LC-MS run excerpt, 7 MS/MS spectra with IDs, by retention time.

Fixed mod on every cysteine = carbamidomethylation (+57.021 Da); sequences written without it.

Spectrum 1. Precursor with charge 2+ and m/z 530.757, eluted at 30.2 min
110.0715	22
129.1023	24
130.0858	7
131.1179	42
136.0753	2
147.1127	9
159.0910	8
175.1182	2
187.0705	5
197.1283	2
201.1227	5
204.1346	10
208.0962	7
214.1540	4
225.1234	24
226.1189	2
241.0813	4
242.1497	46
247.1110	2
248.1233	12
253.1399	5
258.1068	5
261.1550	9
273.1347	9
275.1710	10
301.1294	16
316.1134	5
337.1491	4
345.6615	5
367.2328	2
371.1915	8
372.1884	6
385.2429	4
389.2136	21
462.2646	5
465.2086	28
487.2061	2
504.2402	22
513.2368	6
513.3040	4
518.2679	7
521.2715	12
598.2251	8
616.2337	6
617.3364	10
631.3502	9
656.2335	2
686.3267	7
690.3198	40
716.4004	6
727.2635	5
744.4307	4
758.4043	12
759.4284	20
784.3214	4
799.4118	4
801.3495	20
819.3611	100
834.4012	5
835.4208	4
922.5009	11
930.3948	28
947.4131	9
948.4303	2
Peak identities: 819.3611 -> y7, 242.1497 -> b2, 690.3198 -> y6, 930.3948 -> y8-NH3, 465.2086 -> y8-H2O++, 129.1023 -> y1-H2O, 225.1234 -> b2-NH3, 504.2402 -> y5, 389.2136 -> y4, 801.3495 -> y7-H2O, 204.1346 -> y2, 275.1710 -> y3, 147.1127 -> y1, 947.4131 -> y8, 159.0910 -> immonium W, 371.1915 -> b3, 130.0858 -> y1-NH3, 372.1884 -> y4-NH3, 345.6615 -> y6++, 258.1068 -> int(QE), 337.1491 -> y6-NH3++, 214.1540 -> a2
Suggested sequence: LQEWDNAGK
Est. probability: 99%

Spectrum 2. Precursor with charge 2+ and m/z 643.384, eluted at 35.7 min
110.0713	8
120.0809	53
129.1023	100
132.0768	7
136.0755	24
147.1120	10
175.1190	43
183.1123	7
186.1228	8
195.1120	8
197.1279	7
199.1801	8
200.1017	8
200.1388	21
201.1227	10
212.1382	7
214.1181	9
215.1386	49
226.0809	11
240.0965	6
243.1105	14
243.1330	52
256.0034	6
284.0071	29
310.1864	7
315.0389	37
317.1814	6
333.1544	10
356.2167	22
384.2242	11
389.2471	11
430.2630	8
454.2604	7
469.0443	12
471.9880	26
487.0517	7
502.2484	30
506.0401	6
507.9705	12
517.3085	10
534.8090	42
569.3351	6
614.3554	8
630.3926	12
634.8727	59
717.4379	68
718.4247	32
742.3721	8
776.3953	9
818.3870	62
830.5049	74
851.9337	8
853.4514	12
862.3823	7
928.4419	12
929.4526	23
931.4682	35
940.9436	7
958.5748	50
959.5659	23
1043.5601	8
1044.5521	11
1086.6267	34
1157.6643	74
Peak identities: 830.5049 -> y7, 1157.6643 -> y10, 634.8727 -> p-NH3++, 958.5748 -> y8, 175.1190 -> y1, 534.8090 -> y9-H2O++, 1086.6267 -> y9, 200.1388 -> b2, 630.3926 -> y5, 389.2471 -> y3, 517.3085 -> y4, 310.1864 -> b3-H2O, 183.1123 -> b2-NH3, 569.3351 -> b5
Suggested sequence: KAQQLSLQTLR
Est. probability: 99%

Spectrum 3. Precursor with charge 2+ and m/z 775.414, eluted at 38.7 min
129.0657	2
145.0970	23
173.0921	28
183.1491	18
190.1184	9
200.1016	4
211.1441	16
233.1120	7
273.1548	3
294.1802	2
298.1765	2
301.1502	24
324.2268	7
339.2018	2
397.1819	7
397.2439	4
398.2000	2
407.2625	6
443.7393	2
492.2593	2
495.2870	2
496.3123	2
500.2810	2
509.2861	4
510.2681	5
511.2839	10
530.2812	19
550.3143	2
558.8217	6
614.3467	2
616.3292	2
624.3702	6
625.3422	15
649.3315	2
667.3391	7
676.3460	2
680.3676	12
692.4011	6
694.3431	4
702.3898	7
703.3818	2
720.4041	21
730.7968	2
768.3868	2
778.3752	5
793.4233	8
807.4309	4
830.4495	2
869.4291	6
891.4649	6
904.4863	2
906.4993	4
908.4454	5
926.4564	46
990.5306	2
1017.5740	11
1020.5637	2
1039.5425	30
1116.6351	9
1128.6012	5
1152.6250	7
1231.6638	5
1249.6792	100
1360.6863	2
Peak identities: 1249.6792 -> y12, 926.4564 -> y9, 1039.5425 -> y10, 173.0921 -> b2, 301.1502 -> b3, 145.0970 -> a2, 530.2812 -> y5, 183.1491 -> int(PI-CO), 211.1441 -> int(PI), 625.3422 -> y12++, 680.3676 -> y13-H2O++, 511.2839 -> b5, 667.3391 -> y6, 397.1819 -> int(GTTH), 1152.6250 -> y11, 324.2268 -> int(PII), 233.1120 -> y2, 624.3702 -> b6, 869.4291 -> y8, 1231.6638 -> y12-H2O, 908.4454 -> y9-H2O, 200.1016 -> int(AQ), 397.2439 -> int(PSIV), 273.1548 -> a3, 768.3868 -> y7, 398.2000 -> b4, 298.1765 -> int(PSI), 649.3315 -> y6-H2O, 339.2018 -> int(QPI)
Suggested sequence: TAQPIIGTTHPSIVD
Est. probability: 99%

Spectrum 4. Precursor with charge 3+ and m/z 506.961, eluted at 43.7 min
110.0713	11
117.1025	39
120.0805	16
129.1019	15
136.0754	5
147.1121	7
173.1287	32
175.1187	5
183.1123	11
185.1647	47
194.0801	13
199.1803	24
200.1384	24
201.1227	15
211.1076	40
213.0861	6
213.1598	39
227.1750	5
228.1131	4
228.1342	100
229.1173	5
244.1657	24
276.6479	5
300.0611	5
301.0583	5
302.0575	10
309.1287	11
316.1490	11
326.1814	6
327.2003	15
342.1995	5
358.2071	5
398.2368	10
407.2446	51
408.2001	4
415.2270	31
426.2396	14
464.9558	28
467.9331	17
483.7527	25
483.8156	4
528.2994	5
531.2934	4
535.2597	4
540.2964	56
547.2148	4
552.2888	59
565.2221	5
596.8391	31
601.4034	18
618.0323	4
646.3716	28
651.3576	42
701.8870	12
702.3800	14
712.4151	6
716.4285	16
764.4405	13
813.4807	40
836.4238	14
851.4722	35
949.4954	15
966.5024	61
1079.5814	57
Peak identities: 228.1342 -> b2, 966.5024 -> y9, 552.2888 -> y5, 1079.5814 -> y10, 540.2964 -> y10++, 185.1647 -> int(VL-CO), 651.3576 -> y6, 211.1076 -> b2-NH3, 213.1598 -> int(VL), 851.4722 -> y8, 173.1287 -> int(SL-CO), 415.2270 -> y4, 596.8391 -> y11++, 646.3716 -> y12++, 483.7527 -> y9++, 244.1657 -> y2, 200.1384 -> a2, 199.1803 -> int(LL-CO), 327.2003 -> b3, 129.1019 -> y1-H2O, 201.1227 -> int(SL), 426.2396 -> y8++, 764.4405 -> y7, 701.8870 -> y13-NH3++, 309.1287 -> int(HGN), 183.1123 -> int(SL-H2O), 316.1490 -> int(LDS), 110.0713 -> immonium H, 147.1121 -> y1, 326.1814 -> y6++, 276.6479 -> y5++, 358.2071 -> y3, 342.1995 -> int(LLD), 229.1173 -> int(LD), 227.1750 -> int(LL), 408.2001 -> int(VHGN), 535.2597 -> y5-NH3, 531.2934 -> y10-H2O++
Suggested sequence: VQVLLDSLVHGNPK
Est. probability: 99%

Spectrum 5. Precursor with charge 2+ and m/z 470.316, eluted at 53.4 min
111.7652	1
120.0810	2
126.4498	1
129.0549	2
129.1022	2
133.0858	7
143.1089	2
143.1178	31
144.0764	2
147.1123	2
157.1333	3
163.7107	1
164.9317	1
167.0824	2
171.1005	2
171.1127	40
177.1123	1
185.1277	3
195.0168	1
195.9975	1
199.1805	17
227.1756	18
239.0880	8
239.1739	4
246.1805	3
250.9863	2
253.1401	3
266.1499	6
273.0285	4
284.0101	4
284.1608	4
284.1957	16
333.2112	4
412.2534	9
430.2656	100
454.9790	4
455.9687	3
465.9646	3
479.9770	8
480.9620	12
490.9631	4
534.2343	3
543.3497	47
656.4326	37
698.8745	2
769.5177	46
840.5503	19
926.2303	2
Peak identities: 430.2656 -> y4, 543.3497 -> y5, 769.5177 -> y7, 171.1127 -> b2, 656.4326 -> y6, 143.1178 -> a2, 840.5503 -> y8, 227.1756 -> int(LL), 199.1805 -> int(LL-CO), 284.1957 -> b3, 412.2534 -> y4-H2O, 266.1499 -> int(PSV-H2O), 333.2112 -> y3, 284.1608 -> int(PSV), 157.1333 -> int(AL-CO), 246.1805 -> y2, 185.1277 -> int(AL), 129.1022 -> y1-H2O, 147.1123 -> y1
Suggested sequence: VALLIPSVK
Est. probability: 99%

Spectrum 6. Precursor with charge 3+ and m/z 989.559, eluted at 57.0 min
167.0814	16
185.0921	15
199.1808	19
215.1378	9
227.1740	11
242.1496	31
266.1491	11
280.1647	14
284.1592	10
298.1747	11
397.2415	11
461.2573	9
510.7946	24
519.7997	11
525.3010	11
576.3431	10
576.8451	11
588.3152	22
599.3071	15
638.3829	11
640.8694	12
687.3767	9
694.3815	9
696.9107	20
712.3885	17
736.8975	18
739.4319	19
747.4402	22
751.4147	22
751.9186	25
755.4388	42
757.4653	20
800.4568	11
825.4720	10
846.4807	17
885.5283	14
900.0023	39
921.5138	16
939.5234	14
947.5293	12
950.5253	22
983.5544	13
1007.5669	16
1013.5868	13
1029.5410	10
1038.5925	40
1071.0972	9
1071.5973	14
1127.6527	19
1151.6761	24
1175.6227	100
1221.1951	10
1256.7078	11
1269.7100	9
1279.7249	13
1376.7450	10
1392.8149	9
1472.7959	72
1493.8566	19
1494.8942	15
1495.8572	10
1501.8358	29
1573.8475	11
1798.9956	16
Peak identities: 1175.6227 -> y11, 1472.7959 -> y14, 588.3152 -> y11++, 736.8975 -> y14++, 280.1647 -> y6++, 983.5544 -> p-H2O+++, 947.5293 -> y9, 640.8694 -> b12++, 397.2415 -> int(PSVL), 576.8451 -> b11++, 525.3010 -> int(PSVLQ), 638.3829 -> int(PSVLQL), 800.4568 -> y8, 298.1747 -> int(PSL), 1573.8475 -> y15, 266.1491 -> int(PSV-H2O), 284.1592 -> int(PSV), 687.3767 -> y7
Suggested sequence: QAKILSDPSVLQLTPSLPMFLQQAAAAK
Est. probability: 90%

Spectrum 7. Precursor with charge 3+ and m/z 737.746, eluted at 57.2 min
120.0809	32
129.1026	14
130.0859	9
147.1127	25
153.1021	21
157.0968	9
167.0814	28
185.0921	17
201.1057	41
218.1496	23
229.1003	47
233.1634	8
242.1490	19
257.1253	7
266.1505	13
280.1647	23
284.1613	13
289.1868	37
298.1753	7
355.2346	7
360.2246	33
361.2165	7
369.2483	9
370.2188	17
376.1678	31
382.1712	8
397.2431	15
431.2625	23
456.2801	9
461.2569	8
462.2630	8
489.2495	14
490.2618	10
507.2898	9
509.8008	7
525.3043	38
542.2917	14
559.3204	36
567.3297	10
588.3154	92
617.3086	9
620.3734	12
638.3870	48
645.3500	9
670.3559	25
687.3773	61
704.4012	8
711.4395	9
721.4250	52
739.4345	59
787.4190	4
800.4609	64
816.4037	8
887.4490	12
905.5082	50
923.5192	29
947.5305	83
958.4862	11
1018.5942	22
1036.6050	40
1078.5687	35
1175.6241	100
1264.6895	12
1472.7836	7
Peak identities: 1175.6241 -> y11, 588.3154 -> y11++, 947.5305 -> y9, 800.4609 -> y8, 687.3773 -> y7, 739.4345 -> b7, 721.4250 -> b7-H2O, 905.5082 -> b9-H2O, 638.3870 -> b6, 229.1003 -> int(PM), 201.1057 -> int(PM-CO), 1036.6050 -> b10, 525.3043 -> b5, 289.1868 -> y3, 559.3204 -> y6, 1078.5687 -> y10, 360.2246 -> y4, 120.0809 -> immonium F, 376.1678 -> int(PMF), 923.5192 -> b9, 167.0814 -> b2-H2O, 147.1127 -> y1, 670.3559 -> y7-NH3, 218.1496 -> y2, 431.2625 -> y5, 280.1647 -> y6++, 1018.5942 -> b10-H2O, 242.1490 -> int(LQ), 185.0921 -> b2, 397.2431 -> b4, 129.1026 -> y1-H2O, 489.2495 -> int(LPMF), 542.2917 -> y6-NH3, 266.1505 -> b3-H2O, 284.1613 -> b3, 620.3734 -> b6-H2O, 1264.6895 -> b12, 130.0859 -> y1-NH3, 617.3086 -> int(PMFLQ), 456.2801 -> int(LQLT), 369.2483 -> a4, 711.4395 -> a7, 507.2898 -> b5-H2O, 157.0968 -> a2, 298.1753 -> int(PSL), 1472.7836 -> y14, 355.2346 -> int(LQL), 257.1253 -> int(QQ), 787.4190 -> y15++
Suggested sequence: PSVLQLTPSLPMFLQQAAAAK
Est. probability: 99%

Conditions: The material is from Homo sapiens. The method of fragmentation was HCD.